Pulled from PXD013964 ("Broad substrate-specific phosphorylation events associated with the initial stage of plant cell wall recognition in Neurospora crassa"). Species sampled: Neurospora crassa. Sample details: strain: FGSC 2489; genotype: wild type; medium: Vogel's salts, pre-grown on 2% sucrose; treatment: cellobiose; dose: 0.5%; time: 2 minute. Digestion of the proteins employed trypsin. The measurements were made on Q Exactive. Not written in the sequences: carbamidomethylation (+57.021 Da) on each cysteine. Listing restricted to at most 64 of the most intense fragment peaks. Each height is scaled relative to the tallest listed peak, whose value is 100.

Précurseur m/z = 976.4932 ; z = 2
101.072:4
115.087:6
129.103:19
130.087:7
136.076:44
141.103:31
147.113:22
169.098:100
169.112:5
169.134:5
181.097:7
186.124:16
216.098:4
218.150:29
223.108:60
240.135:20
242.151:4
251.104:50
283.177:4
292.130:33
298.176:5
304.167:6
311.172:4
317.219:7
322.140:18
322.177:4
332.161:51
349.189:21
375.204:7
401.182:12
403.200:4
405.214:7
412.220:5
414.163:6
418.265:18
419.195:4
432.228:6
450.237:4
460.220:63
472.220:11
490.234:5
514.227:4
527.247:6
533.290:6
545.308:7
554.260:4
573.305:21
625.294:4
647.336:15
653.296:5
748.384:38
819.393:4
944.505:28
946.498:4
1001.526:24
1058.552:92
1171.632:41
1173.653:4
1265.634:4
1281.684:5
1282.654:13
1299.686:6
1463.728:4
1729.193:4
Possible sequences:
* SYAPAYQLGGPVTNDTVAK 0.99
PTMs: none
Molecular formula: C87H134N22O29
Monoisotopic mass: 1950.9687 Da
Explained intensity: 88%
Backbone bonds with an ion: 16 of 18
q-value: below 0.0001
Protein's organism: Neurospora crassa
Neutral mass: 1950.972 Da
Stretches of unproven order: S1-Y2, P11-V12
Peak labels:
147.113: y1
218.150: y2
317.219: y3
418.265: y4
533.290: y5
647.336: y6
748.384: y7
944.505: y9
1001.526: y10
1058.552: y11
1171.632: y12
1299.686: y13
251.104: b2
322.140: b3
419.195: b4
490.234: b5
653.296: b6
129.103: y1-H2O
130.087: y1-NH3
1281.684: y13-H2O
1282.654: y13-NH3
401.182: b4-H2O
472.220: b5-H2O
223.108: a2
625.294: a6
141.103: AP-CO internal
169.098: AP internal
216.098: TN internal
240.135: APA internal
242.151: QL internal
292.130: YQ internal
298.176: PVT internal
311.172: GGPV internal
332.161: YAP internal
403.200: YAPA internal
405.214: YQL internal
412.220: PVTN internal
460.220: PAYQ internal
527.247: PVTND internal
573.305: PAYQL internal
101.072: Q immonium
136.076: Y immonium